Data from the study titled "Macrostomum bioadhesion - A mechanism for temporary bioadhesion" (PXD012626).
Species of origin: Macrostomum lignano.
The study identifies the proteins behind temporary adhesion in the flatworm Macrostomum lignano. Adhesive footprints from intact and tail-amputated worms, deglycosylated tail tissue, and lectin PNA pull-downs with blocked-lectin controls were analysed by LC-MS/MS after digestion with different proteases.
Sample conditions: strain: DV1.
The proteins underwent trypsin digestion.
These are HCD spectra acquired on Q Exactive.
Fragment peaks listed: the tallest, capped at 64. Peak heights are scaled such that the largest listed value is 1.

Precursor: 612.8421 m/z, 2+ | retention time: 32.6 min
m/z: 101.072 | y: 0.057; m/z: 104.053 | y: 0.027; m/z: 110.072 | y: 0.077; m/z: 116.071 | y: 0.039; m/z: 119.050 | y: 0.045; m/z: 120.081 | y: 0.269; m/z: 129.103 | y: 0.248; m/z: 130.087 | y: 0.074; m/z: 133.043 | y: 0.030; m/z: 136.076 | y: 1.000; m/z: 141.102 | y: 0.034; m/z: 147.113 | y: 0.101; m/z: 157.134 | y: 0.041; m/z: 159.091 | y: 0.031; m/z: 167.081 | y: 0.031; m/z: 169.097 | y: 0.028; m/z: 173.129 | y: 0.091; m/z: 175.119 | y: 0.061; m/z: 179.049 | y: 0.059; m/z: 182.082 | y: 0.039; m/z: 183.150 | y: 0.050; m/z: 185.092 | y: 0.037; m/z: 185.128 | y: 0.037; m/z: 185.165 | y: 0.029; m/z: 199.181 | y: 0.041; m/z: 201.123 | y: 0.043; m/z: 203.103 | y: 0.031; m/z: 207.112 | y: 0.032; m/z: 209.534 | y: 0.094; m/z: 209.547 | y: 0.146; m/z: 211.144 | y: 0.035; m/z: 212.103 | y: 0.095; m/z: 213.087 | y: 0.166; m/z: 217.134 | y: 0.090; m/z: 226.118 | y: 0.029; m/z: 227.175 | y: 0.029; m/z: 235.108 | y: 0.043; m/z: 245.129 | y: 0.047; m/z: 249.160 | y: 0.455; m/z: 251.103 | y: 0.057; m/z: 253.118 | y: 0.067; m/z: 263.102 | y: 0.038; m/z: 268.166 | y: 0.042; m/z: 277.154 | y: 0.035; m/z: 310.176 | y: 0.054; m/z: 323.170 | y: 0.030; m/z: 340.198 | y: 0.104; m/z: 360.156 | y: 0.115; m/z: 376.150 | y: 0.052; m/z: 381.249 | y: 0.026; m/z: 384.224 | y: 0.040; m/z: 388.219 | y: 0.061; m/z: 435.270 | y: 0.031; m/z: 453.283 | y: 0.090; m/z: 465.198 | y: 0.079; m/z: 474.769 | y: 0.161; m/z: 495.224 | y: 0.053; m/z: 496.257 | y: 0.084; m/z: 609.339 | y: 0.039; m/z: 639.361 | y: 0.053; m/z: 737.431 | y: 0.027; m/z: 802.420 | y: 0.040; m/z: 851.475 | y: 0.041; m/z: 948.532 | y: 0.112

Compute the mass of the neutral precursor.
Evaluating 2 × (m/z − 1.00728) gives 1223.670 Da.

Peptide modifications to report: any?
No, none.

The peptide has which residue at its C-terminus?
Lysine, written K.

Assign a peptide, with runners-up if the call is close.
YLPNKIWYK (99%)

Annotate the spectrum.
- 129.103: y1-H2O
- 130.087: y1-NH3
- 136.076: immonium Y
- 147.113: y1
- 159.091: immonium W
- 183.150: LP-CO internal
- 211.144: LP internal
- 212.103: PN internal
- 249.160: a2
- 277.154: b2
- 310.176: y2
- 340.198: PNK internal
- 453.283: LPNK internal
- 474.769: y7^2+
- 496.257: y3
- 609.339: y4
- 639.361: PNKIW internal
- 737.431: y5
- 802.420: PNKIWY internal
- 851.475: y6
- 948.532: y7

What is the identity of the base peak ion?
The annotation at m/z 136.076 is immonium Y, which stands for the immonium ion of tyrosine.

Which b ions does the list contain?
b2.